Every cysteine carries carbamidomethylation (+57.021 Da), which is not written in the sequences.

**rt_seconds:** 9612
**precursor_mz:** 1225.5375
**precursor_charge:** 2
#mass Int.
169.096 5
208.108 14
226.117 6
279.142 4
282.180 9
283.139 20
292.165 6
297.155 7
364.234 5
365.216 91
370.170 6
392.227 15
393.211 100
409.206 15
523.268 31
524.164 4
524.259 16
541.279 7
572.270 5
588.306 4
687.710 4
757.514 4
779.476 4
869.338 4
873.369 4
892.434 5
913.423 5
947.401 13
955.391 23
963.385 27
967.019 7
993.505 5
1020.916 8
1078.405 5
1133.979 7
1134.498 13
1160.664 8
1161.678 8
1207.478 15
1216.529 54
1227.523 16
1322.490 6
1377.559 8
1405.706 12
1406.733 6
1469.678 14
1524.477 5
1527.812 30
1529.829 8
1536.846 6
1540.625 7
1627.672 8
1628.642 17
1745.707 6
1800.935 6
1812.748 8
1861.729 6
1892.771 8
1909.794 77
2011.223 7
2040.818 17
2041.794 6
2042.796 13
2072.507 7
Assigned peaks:
* 409.206 = y(3)
* 572.270 = y(4)
* 963.385 = y(8)
* 1078.405 = y(9)
* 1377.559 = y(12)
* 1540.625 = y(13)
* 1627.672 = y(14)
* 1812.748 = y(16)
* 1909.794 = y(17)
* 955.391 = y(17) 2+
* 2040.818 = y(18)
* 1020.916 = y(18) 2+
* 226.117 = b(2)
* 297.155 = b(3)
* 541.279 = b(5)
* 1892.771 = y(17)-NH3
* 208.108 = b(2)-H2O
* 279.142 = b(3)-H2O
* 392.227 = b(4)-H2O
* 393.211 = b(4)-NH3
* 523.268 = b(5)-H2O
* 524.259 = b(5)-NH3
* 892.434 = b(9)-H2O
* 1469.678 = b(14)-H2O
* 1133.979 = b(21)-H2O 2+
* 1134.498 = b(21)-NH3 2+
* 1216.529 = precursor-H2O 2+
* 169.096 = internal PA
* 282.180 = internal PAI
* 283.139 = internal PGQ
* 292.165 = internal YK
* 370.170 = internal PGQS
Possible sequences:
1. QPAIMPGQSYGLEDGSCSYKDF	99%
Modifications: only the fixed ones; Molecular formula: C106H156N26O37S2; Calculated monoisotopic mass: 2449.0566 Da; Mass error: +1.6 ppm; Cleavages seen: 12 of 21; Source protein: Heterogeneous nuclear ribonucleoprotein L (HNRNPL, P14866); Residues: 456-477; Organism: Homo sapiens; Stretches of unproven order: Q1-P2, G7-Q8, G11-E13, G15-S18, K20-F22

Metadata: Material from Homo sapiens was analysed. Recorded for this sample: strain: K562; treatment: none (nuclear proteome); extract: nuclear extract, FASP digest; method: label-free, UPS2 spike-in. The peptide ions were fragmented by HCD.